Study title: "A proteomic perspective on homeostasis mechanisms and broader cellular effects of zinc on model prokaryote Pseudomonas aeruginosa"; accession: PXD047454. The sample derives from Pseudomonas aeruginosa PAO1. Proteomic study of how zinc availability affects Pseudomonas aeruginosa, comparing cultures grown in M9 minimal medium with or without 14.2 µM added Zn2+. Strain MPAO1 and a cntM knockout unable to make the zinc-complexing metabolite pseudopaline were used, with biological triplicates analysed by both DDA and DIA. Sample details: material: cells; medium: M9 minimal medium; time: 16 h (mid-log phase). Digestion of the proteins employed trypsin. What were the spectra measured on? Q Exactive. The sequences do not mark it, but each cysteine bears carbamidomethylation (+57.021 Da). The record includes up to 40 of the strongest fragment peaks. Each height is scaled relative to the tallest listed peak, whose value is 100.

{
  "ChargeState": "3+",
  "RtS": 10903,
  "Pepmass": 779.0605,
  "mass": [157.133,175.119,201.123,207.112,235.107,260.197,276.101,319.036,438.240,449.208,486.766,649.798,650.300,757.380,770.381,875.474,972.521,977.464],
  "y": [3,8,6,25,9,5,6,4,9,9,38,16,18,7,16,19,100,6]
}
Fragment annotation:
175.119 y1 +R
875.474 y8
438.240 y8++
972.521 y9 +P
486.766 y9++
235.107 b2 +SF
449.208 b4 +VD
977.464 b9
207.112 a2
Matches:
- SFVDINSDVCIIPPNSFALAR (0.90)
Theoretical neutral mass: 2334.1678 Da; Explained intensity: 73%; From protein: dCTP deaminase (dcd, Q9HYC9); Species: Pseudomonas aeruginosa; Measured neutral mass: 2334.160 Da; Residues whose order the peaks leave open: S1-F2, V3-D4, I5-V9, C10-I12, P14-A20